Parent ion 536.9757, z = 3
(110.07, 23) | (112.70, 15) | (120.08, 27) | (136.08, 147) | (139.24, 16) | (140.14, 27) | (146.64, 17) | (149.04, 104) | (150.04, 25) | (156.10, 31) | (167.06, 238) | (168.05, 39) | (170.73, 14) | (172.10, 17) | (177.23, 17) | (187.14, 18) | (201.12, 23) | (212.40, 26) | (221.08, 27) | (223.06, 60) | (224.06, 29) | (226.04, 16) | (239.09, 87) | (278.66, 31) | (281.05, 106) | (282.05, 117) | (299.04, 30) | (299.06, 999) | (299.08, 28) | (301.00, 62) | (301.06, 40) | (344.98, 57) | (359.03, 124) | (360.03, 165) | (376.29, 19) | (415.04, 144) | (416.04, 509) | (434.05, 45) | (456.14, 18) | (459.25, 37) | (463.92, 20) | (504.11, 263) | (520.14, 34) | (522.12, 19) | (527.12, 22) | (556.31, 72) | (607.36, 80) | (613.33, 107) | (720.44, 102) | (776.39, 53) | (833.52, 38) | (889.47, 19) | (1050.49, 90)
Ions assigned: y5 459.25, y6 556.31, y6²⁺ 278.66, y7 613.33, y8 776.39, y9 889.47, b5 607.36, b6 720.44, b7 833.52, immonium H 110.07, immonium Y 136.08
First choice: HVK(+72.02)GILLYGPPGTGK (0.35)
Measured neutral mass: 1607.905 Da

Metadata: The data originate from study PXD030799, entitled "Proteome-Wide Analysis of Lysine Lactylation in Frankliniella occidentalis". Species: Frankliniella sp. BIOUG14947-G11. The proteins were cleaved with trypsin. Data were collected with HCD fragmentation on Q Exactive HF.